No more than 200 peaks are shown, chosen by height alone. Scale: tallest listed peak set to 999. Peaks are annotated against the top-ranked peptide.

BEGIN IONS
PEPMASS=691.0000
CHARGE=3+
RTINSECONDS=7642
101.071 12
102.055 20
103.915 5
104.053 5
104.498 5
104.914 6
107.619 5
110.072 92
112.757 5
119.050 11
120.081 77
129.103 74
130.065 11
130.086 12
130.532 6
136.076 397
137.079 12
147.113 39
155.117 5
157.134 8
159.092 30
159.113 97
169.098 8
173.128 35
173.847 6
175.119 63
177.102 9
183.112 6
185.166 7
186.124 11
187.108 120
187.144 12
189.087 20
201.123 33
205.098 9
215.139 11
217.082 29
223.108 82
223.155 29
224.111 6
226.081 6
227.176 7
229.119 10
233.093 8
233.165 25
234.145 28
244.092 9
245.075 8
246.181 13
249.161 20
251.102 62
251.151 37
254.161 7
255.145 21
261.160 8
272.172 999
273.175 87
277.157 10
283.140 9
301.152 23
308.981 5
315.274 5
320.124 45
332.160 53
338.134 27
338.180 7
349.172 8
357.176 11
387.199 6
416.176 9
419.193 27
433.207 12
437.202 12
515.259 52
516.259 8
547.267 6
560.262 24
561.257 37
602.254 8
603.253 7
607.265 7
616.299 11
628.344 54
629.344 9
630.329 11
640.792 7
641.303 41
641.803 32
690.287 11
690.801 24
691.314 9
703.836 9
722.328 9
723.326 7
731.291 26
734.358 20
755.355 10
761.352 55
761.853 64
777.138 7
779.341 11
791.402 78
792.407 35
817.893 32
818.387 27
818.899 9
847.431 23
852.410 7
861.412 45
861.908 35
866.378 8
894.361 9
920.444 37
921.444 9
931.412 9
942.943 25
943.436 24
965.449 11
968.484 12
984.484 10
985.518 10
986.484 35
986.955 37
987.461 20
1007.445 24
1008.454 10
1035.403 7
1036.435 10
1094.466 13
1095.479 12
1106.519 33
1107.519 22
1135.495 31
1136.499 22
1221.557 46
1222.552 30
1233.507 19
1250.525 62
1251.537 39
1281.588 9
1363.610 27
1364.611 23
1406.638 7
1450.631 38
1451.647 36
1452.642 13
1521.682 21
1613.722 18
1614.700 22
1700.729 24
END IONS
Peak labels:
| m/z | ion |
|---|---|
| 175.12 | y1 |
| 272.17 | y2 |
| 387.20 | y3 |
| 515.26 | y4 |
| 628.34 | y5 |
| 791.40 | y6 |
| 920.44 | y7 |
| 1106.52 | y8 |
| 1221.56 | y9 |
| 703.84 | y11++ |
| 1521.68 | y12 |
| 761.35 | y12++ |
| 817.89 | y13++ |
| 861.41 | y14++ |
| 942.94 | y15++ |
| 187.11 | b2 |
| 437.20 | b4 |
| 722.33 | b7 |
| 965.45 | b9 |
| 640.79 | b11++ |
| 254.16 | y2-H2O |
| 255.15 | y2-NH3 |
| 852.41 | y14-H2O++ |
| 169.10 | b2-H2O |
| 332.16 | b3-H2O |
| 419.19 | b4-H2O |
| 159.11 | a2 |
| 173.13 | int SL-CO |
| 183.11 | int SL-H2O |
| 186.12 | int GK |
| 201.12 | int SL |
| 223.11 | int SY-CO |
| 229.12 | int LN[+0.9840] |
| 233.09 | int SY-H2O |
| 244.09 | int QD |
| 249.16 | int YI-CO |
| 251.10 | int SY |
| 277.16 | int YI |
| 301.15 | int N[+0.9840]GK |
| 320.12 | int SYS-H2O |
| 338.13 | int SYS |
| 357.18 | int IQD |
| 416.18 | int N[+0.9840]GKD |
| 101.07 | imm(Q) |
| 102.06 | imm(E) |
| 136.08 | imm(Y) |
| 159.09 | imm(W) |
| 137.08 | imm(Y) 13C |
| 224.11 | int SY-CO 13C |
| 273.18 | y2 13C |
| 516.26 | y4 13C |
| 629.34 | y5 13C |
| 723.33 | b7 13C |
| 761.85 | y12++ 13C |
| 792.41 | y6 13C |
| 818.39 | y13++ 13C |
| 861.91 | y14++ 13C |
| 921.44 | y7 13C |
| 1107.52 | y8 13C |
| 1222.55 | y9 13C |
Peptide: VSYSLN[+0.9840]GKDWEYIQDPR, high
Error: +4.2 ppm; Share of listed intensity explained: 66%; Backbone bonds with an ion: 15 of 16; Protein: Neuropilin-2 (NRP2, O60462); Neutral mass: 2069.978 Da; Order not shown by the fragments: V1-S2

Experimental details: The sample was taken from Homo sapiens. Conditions of this sample: material: cell line. Proteolysis: trypsin. Method used for fragmentation: HCD.